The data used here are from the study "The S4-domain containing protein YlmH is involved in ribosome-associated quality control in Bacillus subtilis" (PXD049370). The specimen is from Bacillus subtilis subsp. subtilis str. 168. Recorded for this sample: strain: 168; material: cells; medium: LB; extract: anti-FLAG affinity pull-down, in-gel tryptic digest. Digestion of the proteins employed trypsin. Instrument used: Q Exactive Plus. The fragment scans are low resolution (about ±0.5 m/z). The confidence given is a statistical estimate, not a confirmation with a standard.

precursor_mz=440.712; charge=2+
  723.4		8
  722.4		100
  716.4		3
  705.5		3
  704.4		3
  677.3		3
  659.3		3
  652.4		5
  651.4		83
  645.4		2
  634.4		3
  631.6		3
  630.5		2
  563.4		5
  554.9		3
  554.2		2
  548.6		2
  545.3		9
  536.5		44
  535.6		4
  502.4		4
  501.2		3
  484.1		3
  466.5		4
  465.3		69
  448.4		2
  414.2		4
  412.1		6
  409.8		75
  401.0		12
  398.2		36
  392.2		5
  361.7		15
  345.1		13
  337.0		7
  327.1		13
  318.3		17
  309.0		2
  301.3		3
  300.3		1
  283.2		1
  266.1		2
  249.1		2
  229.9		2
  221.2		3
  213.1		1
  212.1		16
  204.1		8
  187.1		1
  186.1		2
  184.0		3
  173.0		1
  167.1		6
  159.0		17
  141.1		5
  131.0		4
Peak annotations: 204.1 = y2+; 318.3 = y3+; 465.3 = y4+; 536.5 = y5+; 651.4 = y6+; 722.4 = y7+; 361.7 = y7++; 159.0 = b2+; 345.1 = b4+; 563.4 = b6+; 677.3 = b7+; 301.3 = y3-NH3+; 448.4 = y4-NH3+; 634.4 = y6-NH3+; 704.4 = y7-H2O+; 141.1 = b2-H2O+; 212.1 = b3-H2O+; 327.1 = b4-H2O+; 398.2 = b5-H2O+; 545.3 = b6-H2O+; 659.3 = b7-H2O+; 716.4 = b8-H2O+; 131.0 = a2+; 466.5 = y4+ iso1; 652.4 = y6+ iso1; 723.4 = y7+ iso1
Possible peptides:
#1 GTADAFNGK (0.99)
Formula: C37H57N11O14 | Protein match: 23S rRNA (guanosine(2553)-2'-O)-methyltransferase RlmP (rlmP, P94538) | Species: Bacillus subtilis